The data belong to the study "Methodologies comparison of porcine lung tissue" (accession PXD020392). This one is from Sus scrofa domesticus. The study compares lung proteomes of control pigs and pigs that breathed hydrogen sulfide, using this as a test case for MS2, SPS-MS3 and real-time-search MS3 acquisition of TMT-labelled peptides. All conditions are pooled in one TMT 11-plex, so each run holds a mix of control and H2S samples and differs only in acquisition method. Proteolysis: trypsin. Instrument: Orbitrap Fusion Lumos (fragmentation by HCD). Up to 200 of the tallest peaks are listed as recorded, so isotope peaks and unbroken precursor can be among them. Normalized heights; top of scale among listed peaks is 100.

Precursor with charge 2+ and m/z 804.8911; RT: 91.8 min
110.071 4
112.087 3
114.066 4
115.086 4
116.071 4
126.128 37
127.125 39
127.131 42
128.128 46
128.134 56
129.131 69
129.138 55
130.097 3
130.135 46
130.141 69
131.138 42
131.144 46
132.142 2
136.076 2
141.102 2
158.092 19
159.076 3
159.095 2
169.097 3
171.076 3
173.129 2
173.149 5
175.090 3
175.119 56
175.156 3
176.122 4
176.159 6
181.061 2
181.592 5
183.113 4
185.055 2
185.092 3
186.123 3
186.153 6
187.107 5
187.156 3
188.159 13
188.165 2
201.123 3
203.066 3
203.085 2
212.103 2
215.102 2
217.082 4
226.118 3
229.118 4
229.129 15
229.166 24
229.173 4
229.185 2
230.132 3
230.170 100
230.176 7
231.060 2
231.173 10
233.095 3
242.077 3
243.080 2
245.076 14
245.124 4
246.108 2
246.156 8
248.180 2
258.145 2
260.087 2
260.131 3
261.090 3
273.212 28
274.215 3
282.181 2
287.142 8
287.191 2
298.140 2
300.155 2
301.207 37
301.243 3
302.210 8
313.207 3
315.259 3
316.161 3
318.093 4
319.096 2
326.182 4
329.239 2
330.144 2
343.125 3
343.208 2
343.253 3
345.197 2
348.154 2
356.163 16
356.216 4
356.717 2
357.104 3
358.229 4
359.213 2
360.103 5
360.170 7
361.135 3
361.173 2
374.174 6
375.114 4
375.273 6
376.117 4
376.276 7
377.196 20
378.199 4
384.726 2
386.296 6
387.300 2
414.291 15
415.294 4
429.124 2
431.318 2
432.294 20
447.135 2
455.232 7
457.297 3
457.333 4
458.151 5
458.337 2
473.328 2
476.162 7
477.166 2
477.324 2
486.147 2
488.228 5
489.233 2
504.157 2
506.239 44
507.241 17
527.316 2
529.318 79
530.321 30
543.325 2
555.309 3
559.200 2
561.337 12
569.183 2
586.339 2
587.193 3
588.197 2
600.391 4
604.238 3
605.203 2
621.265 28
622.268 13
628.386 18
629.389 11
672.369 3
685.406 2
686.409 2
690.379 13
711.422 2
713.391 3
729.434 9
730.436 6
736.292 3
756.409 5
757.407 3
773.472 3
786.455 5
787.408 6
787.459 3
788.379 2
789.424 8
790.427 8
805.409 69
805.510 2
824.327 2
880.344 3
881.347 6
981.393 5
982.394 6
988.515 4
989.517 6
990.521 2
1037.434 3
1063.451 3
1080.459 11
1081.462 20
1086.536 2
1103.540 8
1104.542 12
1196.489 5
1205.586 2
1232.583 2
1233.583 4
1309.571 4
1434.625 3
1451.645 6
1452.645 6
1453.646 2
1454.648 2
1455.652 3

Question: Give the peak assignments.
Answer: immonium R-NH3 (112.087), reporter (126.128), reporter (127.125), reporter (127.131), reporter (128.128), reporter (128.134), reporter (129.131), reporter (129.138), reporter (130.135), reporter (130.141), reporter (131.138), reporter (131.144), reporter isotope (132.142), y1-NH3 (158.092), internal TG (159.076), y1-NH3 isotope (159.095), internal VT-CO (173.129), internal MA-CO (175.090), y1 (175.119), y1 isotope (176.122), internal VT-H2O (183.113), internal SD-H2O (185.055), internal DV-CO (187.107), internal VT (201.123), internal SD (203.066), internal MA (203.085), internal DV (215.102), internal DE-CO (217.082), internal LD (229.118), y2-NH3 (229.129), cleaved tag (230.170), internal DD (231.060), cleaved tag isotope (231.173), internal EM-CO (233.095), internal GSD-H2O (242.077), internal EM-H2O (243.080), internal DE (245.076), internal TGS (246.108), y2 (246.156), internal VTG (258.145), internal GSD (260.087), internal EM (261.090), a1 (273.212), a1 isotope (274.215), b1 (301.207), b1 isotope (302.210), internal SDD (318.093), internal SDD isotope (319.096), internal DDE (360.103), y3-NH3 (360.170), internal TGSD (361.135), y3-NH3 isotope (361.173), internal GSDD (375.114), internal DEM (376.117), y3 (377.196), y3 isotope (378.199), a2 (386.296), a2 isotope (387.300), b2 (414.291), b2 isotope (415.294), internal SDDE (447.135), y4-H2O (488.228), y4-H2O isotope (489.233), y4 (506.239), y4 isotope (507.241), b3 (529.318), b3 isotope (530.321), a4 (600.391), y5-NH3 (604.238), y5 (621.265), y5 isotope (622.268), b4 (628.386), b4 isotope (629.389), b5-H2O (711.422), b5 (729.434), b5 isotope (730.436), y6 (736.292), b6 (786.455), b6 isotope (787.459), y8 (880.344), y9 (981.393), b8 (988.515), y10 (1080.459), b9 (1103.540), b10 (1232.583)

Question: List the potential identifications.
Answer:
1. (tmt)-ALDVTGSDDEMAR 0.99

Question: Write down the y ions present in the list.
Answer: y1, y2, y3, y4, y5, y6, y8, y9 and y10.

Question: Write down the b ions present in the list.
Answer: b1, b2, b3, b4, b5, b6, b8, b9 and b10.

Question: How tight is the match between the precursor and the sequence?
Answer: By calculation the m/z is 804.8905, which means an error of +0.8 ppm.

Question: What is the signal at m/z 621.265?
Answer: The annotation at m/z 621.265 is y5, which stands for the last 5 residues (DEMAR), charge 1+.